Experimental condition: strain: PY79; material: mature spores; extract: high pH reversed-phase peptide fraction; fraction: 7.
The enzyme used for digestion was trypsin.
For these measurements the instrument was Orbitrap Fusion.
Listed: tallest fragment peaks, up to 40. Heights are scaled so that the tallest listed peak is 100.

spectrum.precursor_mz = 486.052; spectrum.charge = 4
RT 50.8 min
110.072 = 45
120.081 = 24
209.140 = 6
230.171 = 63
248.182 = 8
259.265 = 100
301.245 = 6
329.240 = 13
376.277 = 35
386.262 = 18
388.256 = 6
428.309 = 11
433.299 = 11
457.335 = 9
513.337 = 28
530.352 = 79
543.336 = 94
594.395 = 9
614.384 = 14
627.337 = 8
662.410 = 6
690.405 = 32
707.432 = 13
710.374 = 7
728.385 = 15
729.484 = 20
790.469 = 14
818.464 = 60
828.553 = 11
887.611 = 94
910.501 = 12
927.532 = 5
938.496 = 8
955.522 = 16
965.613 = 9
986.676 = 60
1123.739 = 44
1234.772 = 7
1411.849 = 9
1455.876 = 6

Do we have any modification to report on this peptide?
Yes. The peptide carries the following: a TMT 6/10/11-plex tag on the N-terminus, a TMT 6/10/11-plex tag on K8 and a TMT 6/10/11-plex tag on K11.

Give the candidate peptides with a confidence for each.
[TMT6plex]-VVDFQHVK[TMT6plex]PGK[TMT6plex] (high)

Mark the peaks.
imm. H (110.072); imm. F (120.081); cleaved tag (230.171); a1 (301.245); b1 (329.240); y1 (376.277); b2 (428.309); y2 (433.299); int VK[TMT6plex] (457.335); y3 (530.352); b3 (543.336); int HVK[TMT6plex] (594.395); a4 (662.410); b4 (690.405); a5 (790.469); b5 (818.464); y4 (887.611); a6 (927.532); b6-17 (938.496); b6 (955.522); y5 (986.676); y6 (1123.739); y7-17 (1234.772); b8 (1411.849)

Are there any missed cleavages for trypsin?
There are none.